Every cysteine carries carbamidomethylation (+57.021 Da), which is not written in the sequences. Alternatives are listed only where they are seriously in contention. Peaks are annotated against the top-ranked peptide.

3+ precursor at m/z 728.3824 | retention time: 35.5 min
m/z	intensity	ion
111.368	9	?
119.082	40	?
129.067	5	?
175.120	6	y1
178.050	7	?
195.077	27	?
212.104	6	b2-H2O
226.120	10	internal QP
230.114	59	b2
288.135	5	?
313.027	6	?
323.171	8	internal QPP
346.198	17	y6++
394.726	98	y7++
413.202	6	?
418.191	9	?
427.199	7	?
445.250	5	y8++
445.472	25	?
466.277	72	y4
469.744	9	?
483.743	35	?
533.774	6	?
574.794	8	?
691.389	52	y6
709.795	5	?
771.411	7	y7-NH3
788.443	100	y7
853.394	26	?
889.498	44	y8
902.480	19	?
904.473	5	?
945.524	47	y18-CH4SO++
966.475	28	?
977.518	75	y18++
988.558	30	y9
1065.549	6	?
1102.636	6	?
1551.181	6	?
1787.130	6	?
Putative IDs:
1) TQPPSM[+15.9949]HSSLLVTPPQPPPR (0.90)
Elemental formula: C96H155N27O29S
Calculated mass: 2182.1205 Da
Mass error: +2.2 ppm
Share of listed intensity explained: 67%
Bond coverage: 7 of 19
Protein match: Disabled homolog 2 (DAB2, P98082)
Protein positions: 606-625
Taxon: Homo sapiens
Precursor neutral mass: 2182.125 Da
Order taken from the database: T1-Q2, P3-L11, P15-Q16

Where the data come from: The sample analysed here came from Homo sapiens. Fragmented by HCD.